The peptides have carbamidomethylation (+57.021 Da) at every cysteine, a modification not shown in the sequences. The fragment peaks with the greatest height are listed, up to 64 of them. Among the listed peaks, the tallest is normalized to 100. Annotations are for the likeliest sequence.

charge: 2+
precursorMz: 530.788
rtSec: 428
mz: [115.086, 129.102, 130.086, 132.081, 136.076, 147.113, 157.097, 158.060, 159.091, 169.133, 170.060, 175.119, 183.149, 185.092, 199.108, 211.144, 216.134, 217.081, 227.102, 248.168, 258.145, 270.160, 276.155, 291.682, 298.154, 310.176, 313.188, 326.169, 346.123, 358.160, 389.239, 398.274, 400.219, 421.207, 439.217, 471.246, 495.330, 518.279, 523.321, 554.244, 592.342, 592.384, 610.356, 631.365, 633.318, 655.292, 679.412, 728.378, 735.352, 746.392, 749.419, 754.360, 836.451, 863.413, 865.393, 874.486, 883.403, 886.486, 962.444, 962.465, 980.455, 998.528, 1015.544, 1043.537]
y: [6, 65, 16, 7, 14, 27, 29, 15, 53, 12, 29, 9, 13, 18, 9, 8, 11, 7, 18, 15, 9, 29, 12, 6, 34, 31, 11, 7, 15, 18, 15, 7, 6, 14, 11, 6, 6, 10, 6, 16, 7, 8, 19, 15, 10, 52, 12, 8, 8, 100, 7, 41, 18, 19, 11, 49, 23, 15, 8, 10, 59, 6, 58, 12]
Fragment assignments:
147.113,y1
276.155,y2
389.239,y3
518.279,y4
631.365,y5
746.392,y6
874.486,y7
129.102,y1-H2O
130.086,y1-NH3
258.145,y2-H2O
728.378,y6-H2O
298.154,b2-NH3
358.160,DIE internal
471.246,DIEL internal
159.091,Imm-W
Best match: WKDIELEK
Assignment confidence: secure, 99%
Alternative assignments: nothing close
Monoisotopic mass: 1059.5601 Da | Cleavages seen: 7 of 7 | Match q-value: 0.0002

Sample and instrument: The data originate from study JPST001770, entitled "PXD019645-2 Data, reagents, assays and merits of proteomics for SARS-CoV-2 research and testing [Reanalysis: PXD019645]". Digestion was done with trypsin. Source instrument: Orbitrap Fusion Lumos.